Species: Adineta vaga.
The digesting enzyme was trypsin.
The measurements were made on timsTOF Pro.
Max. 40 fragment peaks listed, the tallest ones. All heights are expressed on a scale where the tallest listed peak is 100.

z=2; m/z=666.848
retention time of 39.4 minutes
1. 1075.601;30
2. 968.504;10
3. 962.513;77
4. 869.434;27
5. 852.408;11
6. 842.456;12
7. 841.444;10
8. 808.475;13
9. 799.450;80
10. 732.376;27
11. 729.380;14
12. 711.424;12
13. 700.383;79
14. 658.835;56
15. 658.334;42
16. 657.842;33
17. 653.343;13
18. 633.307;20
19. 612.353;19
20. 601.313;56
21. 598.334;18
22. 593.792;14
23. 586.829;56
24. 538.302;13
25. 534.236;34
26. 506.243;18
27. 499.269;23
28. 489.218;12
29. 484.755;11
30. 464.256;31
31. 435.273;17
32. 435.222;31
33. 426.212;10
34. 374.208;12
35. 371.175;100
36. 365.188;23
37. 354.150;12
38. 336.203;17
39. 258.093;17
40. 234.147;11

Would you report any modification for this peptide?
Yes, the following: carbamidomethylation on C1.

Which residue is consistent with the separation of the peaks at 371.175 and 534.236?
Gap: 163.061 | Match: tyrosine (Y) | Residue mass: 163.063

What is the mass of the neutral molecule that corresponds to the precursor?
Subtract 1.00728 from the m/z and multiply the result by 2: 1331.681 Da.

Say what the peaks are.
371.175 b3, 799.450 y7, 700.383 y6, 962.513 y8, 601.313 y5, 658.835 p-NH3^2 iso1, 586.829 y10^2, 658.334 p-NH3^2, 534.236 b4, 657.842 p-H2O^2, 435.222 b7^2, 464.256 y4, 1075.601 y9, 869.434 b7, 732.376 b6, 499.269 internal-YVVH, 365.188 y3, 633.307 b5, 506.243 a4, 435.273 internal-VVHV, 258.093 b2, 336.203 internal-VVH, 593.792 b10^2, 538.302 y9^2, 374.208 internal-PLY, 234.147 y2, 484.755 b8^2, 841.444 a7, 426.212 b7-H2O^2, 968.504 b8

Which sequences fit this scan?
C[+57.0215]PLYVVHVMSK, near certain